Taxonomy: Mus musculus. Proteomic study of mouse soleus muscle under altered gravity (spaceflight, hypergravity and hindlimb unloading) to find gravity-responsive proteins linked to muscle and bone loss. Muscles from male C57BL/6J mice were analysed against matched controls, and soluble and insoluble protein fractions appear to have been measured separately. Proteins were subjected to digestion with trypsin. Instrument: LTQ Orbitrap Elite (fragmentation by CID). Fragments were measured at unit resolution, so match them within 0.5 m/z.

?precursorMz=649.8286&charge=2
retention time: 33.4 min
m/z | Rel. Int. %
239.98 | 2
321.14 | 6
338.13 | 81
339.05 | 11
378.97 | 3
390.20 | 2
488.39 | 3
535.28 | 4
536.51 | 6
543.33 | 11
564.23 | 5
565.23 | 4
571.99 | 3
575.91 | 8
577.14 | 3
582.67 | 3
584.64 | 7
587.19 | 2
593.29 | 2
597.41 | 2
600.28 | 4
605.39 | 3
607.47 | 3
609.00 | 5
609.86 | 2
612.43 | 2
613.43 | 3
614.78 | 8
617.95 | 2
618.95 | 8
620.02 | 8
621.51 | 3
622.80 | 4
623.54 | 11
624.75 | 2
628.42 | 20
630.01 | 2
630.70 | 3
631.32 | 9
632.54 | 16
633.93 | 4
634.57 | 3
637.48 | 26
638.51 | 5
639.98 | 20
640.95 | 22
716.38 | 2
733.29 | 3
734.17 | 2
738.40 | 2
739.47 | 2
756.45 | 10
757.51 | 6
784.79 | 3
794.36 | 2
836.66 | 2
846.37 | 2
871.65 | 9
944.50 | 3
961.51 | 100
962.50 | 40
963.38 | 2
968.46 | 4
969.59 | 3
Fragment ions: 338.13 [y2], 543.33 [b4], 640.95 [prec-H2O^2], 738.40 [y5-H2O], 756.45 [y5], 757.51 [y5 iso1], 846.37 [b6], 871.65 [y6], 944.50 [b7-NH3], 961.51 [b7], 962.50 [b7 iso1]
Ranking:
  K(+57.02)LEDFRDYR, 0.15
  (+57.02)-KLEDFRDYR, 0.15
  KLE(+57.02)DFRDYR, 0.05
Too few site-determining ions to place the modification firmly.